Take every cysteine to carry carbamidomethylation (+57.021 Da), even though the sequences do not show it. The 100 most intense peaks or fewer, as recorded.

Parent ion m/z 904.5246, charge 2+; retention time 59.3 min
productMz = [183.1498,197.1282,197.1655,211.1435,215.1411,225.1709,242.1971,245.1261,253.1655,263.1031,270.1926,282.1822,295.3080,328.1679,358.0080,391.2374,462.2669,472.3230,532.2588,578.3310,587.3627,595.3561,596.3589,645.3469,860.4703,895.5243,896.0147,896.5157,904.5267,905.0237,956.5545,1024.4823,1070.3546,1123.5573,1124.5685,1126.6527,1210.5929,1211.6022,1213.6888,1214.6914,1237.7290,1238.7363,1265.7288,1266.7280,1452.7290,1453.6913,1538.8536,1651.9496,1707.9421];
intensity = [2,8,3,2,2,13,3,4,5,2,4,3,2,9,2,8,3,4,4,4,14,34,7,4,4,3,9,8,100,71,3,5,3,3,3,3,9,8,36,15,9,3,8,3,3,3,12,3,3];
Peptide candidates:
1) RLPIDSVAAAASLPAISR (90%)
Elemental formula: C79H138N24O24
Share of listed intensity explained: 75%
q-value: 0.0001
Measured neutral mass: 1807.035 Da
Order taken from the database: P3-D5, V7-A8, A10-L13, P14-R18
Annotation: 183.15 int(LP-CO) | 211.14 int(LP) | 242.20 a2 | 245.13 y2-NH3 | 253.17 b2-NH3 | 270.19 b2 | 282.18 int(LPA) | 462.27 b9²⁺ | 578.33 b5-NH3 | 595.36 b5 | 596.36 b5 isotope | 895.52 parent-H2O²⁺ | 896.01 parent-NH3²⁺ | 896.52 parent-NH3²⁺ isotope | 904.53 parent²⁺ | 905.02 parent²⁺ isotope | 956.55 y10 | 1126.65 y12 | 1213.69 y13 | 1214.69 y13 isotope | 1237.73 a13 | 1238.74 a13 isotope | 1265.73 b13 | 1266.73 b13 isotope | 1538.85 y16 | 1651.95 y17
Probably co-isolated: KLLELSVYNCDLALR, 2+, precursor 903.99. Ions: 472.32 y4 | 1024.48 y8 | 1123.56 y9 | 1210.59 y10

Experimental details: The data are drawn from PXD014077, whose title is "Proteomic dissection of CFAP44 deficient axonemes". Sample from Leishmania mexicana MHOM/GT/2001/U1103. Sample conditions: strain: MHOM/GT/2001/U1103 Cas9 T7; material: flagellar skeletons (axonemes) of promastigotes; genotype: parental (Cas9 T7); extract: detergent- and salt-insoluble flagellar skeleton fraction. Enzyme used for proteolysis: trypsin. Spectra were acquired by HCD fragmentation; the instrument was Q Exactive.